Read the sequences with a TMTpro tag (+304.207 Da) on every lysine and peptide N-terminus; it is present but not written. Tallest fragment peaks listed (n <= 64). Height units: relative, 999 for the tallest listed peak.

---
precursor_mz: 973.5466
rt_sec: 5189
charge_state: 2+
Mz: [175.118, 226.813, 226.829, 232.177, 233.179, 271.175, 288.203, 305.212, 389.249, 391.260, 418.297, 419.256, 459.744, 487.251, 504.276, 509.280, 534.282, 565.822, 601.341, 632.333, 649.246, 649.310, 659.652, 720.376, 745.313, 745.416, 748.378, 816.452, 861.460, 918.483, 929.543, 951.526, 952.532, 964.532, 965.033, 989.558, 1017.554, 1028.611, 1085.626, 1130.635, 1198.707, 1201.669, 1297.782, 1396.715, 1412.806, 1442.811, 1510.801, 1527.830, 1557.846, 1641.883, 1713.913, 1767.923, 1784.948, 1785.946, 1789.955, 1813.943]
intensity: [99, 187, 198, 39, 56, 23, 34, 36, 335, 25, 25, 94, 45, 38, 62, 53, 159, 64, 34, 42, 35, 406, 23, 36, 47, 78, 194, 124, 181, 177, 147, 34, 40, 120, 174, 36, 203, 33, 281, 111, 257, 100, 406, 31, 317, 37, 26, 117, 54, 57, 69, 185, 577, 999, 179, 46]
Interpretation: NDDVLGVIALQDTLR
Probability correct: 0.65
Next best: NDDVLGVLALQDTLR, 0.35
The I/L forms fit the peaks equally well.
What each peak is (first sequence):
* 175.12 = y_1
* 271.18 = y_2-NH3
* 288.20 = y_2
* 305.21 = intact tag
* 389.25 = y_3
* 391.26 = a_1
* 419.26 = b_1
* 487.25 = y_4-NH3
* 504.28 = y_4
* 534.28 = b_2
* 632.33 = y_5
* 649.31 = b_3
* 745.42 = y_6
* 748.38 = b_4
* 816.45 = y_7
* 861.46 = b_5
* 918.48 = b_6
* 929.54 = y_8
* 964.53 = parent-H2O²⁺
* 965.03 = parent-NH3²⁺
* 989.56 = a_7
* 1017.55 = b_7
* 1028.61 = y_9
* 1085.63 = y_10
* 1130.64 = b_8
* 1198.71 = y_11
* 1201.67 = b_9
* 1297.78 = y_12
* 1412.81 = y_13
* 1442.81 = b_11
* 1510.80 = y_14-NH3
* 1527.83 = y_14
* 1557.85 = b_12

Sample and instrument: Digestion of the proteins employed trypsin. Instrument used: Orbitrap Fusion Lumos.